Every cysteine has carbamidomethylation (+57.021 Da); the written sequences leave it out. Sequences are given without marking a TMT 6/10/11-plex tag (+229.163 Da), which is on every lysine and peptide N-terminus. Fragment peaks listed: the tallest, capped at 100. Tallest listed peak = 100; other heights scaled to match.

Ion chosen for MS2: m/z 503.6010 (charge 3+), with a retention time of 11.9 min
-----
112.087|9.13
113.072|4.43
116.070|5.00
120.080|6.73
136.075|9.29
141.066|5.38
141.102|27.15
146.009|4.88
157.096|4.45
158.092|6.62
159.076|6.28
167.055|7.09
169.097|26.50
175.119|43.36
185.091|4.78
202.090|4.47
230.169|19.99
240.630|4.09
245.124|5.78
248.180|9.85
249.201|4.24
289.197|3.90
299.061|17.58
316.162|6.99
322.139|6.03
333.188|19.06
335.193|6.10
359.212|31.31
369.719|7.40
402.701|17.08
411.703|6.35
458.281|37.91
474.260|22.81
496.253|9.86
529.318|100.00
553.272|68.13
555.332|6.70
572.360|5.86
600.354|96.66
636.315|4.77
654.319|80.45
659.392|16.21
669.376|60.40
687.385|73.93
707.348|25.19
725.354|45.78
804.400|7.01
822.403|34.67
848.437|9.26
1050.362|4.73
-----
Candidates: {"EVAASPATGYASR": "almost certain"}
Theoretical neutral mass: 1507.7834 Da
Mass error: -1.4 ppm
Intensity explained: 87%
Measured neutral mass: 1507.781 Da
Stretches of unproven order: A11-S12
Fragment assignments: {"175.119": "y1", "333.188": "y3", "496.253": "y4", "553.272": "y5", "654.319": "y6", "725.354": "y7", "822.403": "y8", "359.212": "b1", "458.281": "b2", "529.318": "b3", "600.354": "b4", "687.385": "b5", "158.092": "y1-NH3", "245.124": "y2-NH3", "316.162": "y3-NH3", "636.315": "y6-H2O", "707.348": "y7-H2O", "804.400": "y8-H2O", "402.701": "y8-H2O²⁺", "669.376": "b5-H2O", "572.360": "a4", "659.392": "a5", "141.066": "internal AS-H2O", "141.102": "internal PA-CO", "157.096": "internal SP-CO", "159.076": "internal AS", "169.097": "internal PA", "185.091": "internal SP", "322.139": "internal TGY", "112.087": "Imm-R-NH3", "136.075": "Imm-Y", "230.169": "whole tag"}

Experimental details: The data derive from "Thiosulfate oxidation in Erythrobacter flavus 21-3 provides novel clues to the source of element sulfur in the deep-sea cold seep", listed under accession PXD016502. Sampled organism(s): Qipengyuania flava. Sample conditions: strain: 21-3; genome: CP032228; material: cells; genotype: wild type; medium: 2216E marine broth in artificial seawater. The proteins were cleaved with trypsin. Spectra from Q Exactive Plus, fragmentation method HCD.